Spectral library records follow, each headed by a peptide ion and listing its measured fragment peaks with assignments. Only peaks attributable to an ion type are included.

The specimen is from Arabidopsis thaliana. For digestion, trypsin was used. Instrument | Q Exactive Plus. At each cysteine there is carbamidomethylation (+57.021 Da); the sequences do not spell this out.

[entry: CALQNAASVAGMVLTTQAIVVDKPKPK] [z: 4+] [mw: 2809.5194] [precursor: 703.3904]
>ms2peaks
104.053(476) = immonium M
129.102(760) = y(1)-H2O
147.112(319) = y(1)
228.134(283) = internal VAG
242.149(272) = internal LQ
244.164(691) = y(2)
288.136(331) = internal GMV
359.172(283) = internal VAGM
469.313(340) = y(4)
587.251(399) = b(5)
597.404(707) = y(5)
658.298(348) = b(6)
712.423(258) = y(6)
712.932(437) = y(13)^2
729.332(256) = b(7)
769.465(521) = y(14)^2
769.965(586) = y(14)^2 iso1
798.348(999) = b(8)-H2O
811.504(319) = y(7)
816.361(355) = b(8)
819.005(344) = y(15)^2
910.567(499) = y(8)
913.041(609) = y(17)^2
948.538(392) = y(18)^2
1023.660(264) = y(9)
1094.702(314) = y(10)
Confidence: 0.99

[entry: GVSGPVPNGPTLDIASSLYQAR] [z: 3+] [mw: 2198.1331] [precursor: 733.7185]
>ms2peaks
129.101(487) = a(2)
136.076(249) = immonium Y
157.097(150) = b(2)
175.117(406) = y(1)
201.122(245) = internal SL
215.137(152) = internal TL
229.117(122) = internal LD
246.153(155) = y(2)
341.180(134) = internal VSGP
374.209(199) = y(3)
380.192(370) = b(5)-H2O
398.196(146) = b(5)
479.256(290) = b(6)-H2O
497.275(422) = b(6)
537.278(900) = y(4)
650.356(334) = y(5)
737.399(418) = y(6)
824.419(999) = y(7)
851.945(122) = y(16)^2
895.458(853) = y(8)
1008.555(143) = y(9)
1123.576(174) = y(10)
1191.610(290) = b(13)
Confidence: 0.99

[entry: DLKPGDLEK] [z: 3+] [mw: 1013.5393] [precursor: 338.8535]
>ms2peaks
102.055(70) = immonium E
129.103(999) = y(1)-H2O
130.087(225) = y(1)-NH3
147.112(331) = y(1)
201.122(633) = a(2)
229.118(61) = b(2)
258.146(237) = y(2)-H2O
270.109(232) = internal PGD
276.154(128) = y(2)
329.672(83) = y(6)^2
389.237(146) = y(3)
393.718(85) = y(7)^2
398.203(64) = internal KPGD
512.236(80) = internal PGDLE
561.287(86) = y(5)
658.336(406) = y(6)
Confidence: 0.99

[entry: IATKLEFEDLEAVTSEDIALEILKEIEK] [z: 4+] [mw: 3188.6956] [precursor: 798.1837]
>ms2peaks
102.055(332) = immonium E
120.080(999) = immonium F
129.102(453) = y(1)-H2O
130.086(208) = y(1)-NH3
147.112(309) = y(1)
157.132(458) = a(2)
185.128(513) = b(2)
201.086(205) = internal EA
201.122(564) = internal VT
215.140(193) = internal LE-CO
229.118(235) = internal DL
243.131(335) = internal LE
276.154(231) = y(2)
358.162(199) = internal EDL
433.156(237) = internal TSED
524.278(205) = b(9)^2
646.379(229) = y(5)
656.403(250) = b(6)
759.454(202) = y(6)
815.448(284) = y(14)^2
865.976(529) = y(15)^2
915.513(244) = y(16)^2
951.024(236) = y(17)^2
1001.598(277) = y(8)
1015.543(204) = y(18)^2
1047.531(752) = b(9)
1114.664(263) = y(9)
1160.604(218) = b(10)
1185.691(390) = y(10)
Confidence: 0.99